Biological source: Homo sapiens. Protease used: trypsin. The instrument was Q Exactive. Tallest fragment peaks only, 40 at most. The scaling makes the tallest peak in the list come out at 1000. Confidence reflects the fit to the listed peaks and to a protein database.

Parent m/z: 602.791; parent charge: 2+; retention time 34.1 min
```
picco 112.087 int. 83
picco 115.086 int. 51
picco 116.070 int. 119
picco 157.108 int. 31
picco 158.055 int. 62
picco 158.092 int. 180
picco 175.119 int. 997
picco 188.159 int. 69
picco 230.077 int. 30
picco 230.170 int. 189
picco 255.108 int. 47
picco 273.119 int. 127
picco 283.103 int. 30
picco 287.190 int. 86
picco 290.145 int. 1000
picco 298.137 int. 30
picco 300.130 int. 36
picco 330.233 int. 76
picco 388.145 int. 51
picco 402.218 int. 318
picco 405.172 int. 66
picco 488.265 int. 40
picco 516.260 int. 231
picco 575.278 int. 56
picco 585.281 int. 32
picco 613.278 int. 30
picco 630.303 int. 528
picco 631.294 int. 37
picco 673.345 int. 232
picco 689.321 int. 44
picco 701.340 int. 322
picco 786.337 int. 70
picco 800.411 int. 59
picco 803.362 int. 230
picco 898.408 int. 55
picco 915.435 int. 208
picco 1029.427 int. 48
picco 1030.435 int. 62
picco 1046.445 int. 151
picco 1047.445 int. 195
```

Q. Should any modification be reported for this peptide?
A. Yes. The peptide carries the following: a TMT 6/10/11-plex tag on the N-terminus.

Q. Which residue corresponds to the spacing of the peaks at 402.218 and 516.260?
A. Peak-to-peak difference 114.042; matches asparagine (N), residue mass 114.043.

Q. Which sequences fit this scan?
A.
  [TMT6plex]-GDNNAVDDR, 0.99

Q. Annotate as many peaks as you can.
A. {"y1 +R": 175.119, "y2 +D": 290.145, "y3 +D": 405.172, "y5 +AV": 575.278, "y6 +N": 689.321, "y7 +N": 803.362, "b1 +[TMT6plex]-G": 287.190, "b2 +D": 402.218, "b3 +N": 516.260, "b4 +N": 630.303, "b5 +A": 701.340, "b6 +V": 800.411, "b7 +D": 915.435, "y1-H2O": 157.108, "y1-NH3": 158.092, "y2-NH3": 273.119, "y3-NH3": 388.145, "y7-NH3": 786.337, "b4-NH3": 613.278, "b7-NH3": 898.408, "a3": 488.265, "a5": 673.345, "internal-DN": 230.077, "internal-NNA": 300.130, "imm R-NH3": 112.087, "intact tag": 230.170}

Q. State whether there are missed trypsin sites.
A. Zero.

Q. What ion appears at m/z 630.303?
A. For m/z 630.303, the assignment is b4: the first 4 residues (GDNN), charge 1+.

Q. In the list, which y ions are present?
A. y1, y2, y3, y5, y6 and y7.